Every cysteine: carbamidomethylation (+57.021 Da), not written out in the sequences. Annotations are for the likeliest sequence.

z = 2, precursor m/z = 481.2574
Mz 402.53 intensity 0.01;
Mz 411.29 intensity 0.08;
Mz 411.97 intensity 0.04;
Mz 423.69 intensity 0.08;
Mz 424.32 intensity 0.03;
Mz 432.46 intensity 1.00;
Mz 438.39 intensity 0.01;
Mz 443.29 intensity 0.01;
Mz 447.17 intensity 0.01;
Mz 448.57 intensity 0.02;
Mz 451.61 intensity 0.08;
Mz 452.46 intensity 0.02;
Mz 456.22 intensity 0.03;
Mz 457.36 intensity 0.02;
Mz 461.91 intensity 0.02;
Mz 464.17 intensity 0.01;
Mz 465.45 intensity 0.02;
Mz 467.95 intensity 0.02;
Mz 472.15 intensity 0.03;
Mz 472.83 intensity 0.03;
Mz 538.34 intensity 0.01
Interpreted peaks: [(432.46, "precursor-H3PO4^2")]
Best candidate: RRS(+79.97)PLPR, probability 60%; other, probability 40%

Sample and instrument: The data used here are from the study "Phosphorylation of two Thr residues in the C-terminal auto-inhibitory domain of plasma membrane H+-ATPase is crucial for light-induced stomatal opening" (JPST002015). Taxonomy: Arabidopsis thaliana. Conditions of this sample: material: guard cell protoplasts; extract: phosphopeptides (HAMMOC enrichment). Digestion enzyme: trypsin. Spectrometer: LTQ Orbitrap. Fragment m/z values are accurate only to about 0.5.